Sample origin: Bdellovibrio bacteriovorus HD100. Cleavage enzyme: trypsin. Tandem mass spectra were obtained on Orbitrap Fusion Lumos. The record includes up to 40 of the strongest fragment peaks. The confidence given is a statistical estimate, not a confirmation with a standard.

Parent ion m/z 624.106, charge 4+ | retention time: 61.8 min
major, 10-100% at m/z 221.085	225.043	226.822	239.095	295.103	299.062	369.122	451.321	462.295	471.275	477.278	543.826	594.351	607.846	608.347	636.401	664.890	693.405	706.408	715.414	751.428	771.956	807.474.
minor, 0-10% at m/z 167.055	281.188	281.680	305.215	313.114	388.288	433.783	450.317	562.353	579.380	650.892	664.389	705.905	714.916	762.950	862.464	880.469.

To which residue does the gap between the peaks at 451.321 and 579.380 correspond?
The match is glutamine (Q): gap 128.059, residue mass 128.059.

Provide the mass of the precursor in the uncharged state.
Multiplying (m/z − 1.00728) by 4 gives a neutral mass of 2492.395 Da.

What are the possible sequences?
[+304.2071]-K[+304.2071]EGYEITLAEDGQK[+304.2071]
Estimated confidence: very strong
Alternatives: nothing close

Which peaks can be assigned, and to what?
  281.68 y2-NH3²⁺
  305.22 tag ion
  433.78 b2²⁺
  451.32 y1
  462.30 b3²⁺
  543.83 b4²⁺
  562.35 y2-NH3
  579.38 y2
  608.35 b5²⁺
  636.40 y3
  664.89 b6²⁺
  706.41 b7-H2O²⁺
  715.41 b7²⁺
  751.43 y4
  762.95 b8-H2O²⁺
  771.96 b8²⁺
  807.47 b9²⁺
  862.46 y5-H2O
  880.47 y5

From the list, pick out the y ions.
y1, y2, y3, y4 and y5.

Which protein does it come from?
Regulator protein pilR (pilR, Q6MMW0), residues 24 to 37.

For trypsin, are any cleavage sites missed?
n = 1; after K1.

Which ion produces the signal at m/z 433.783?
You are looking at b2²⁺ at m/z 433.783, which corresponds to the first 2 residues (KE), charge 2+.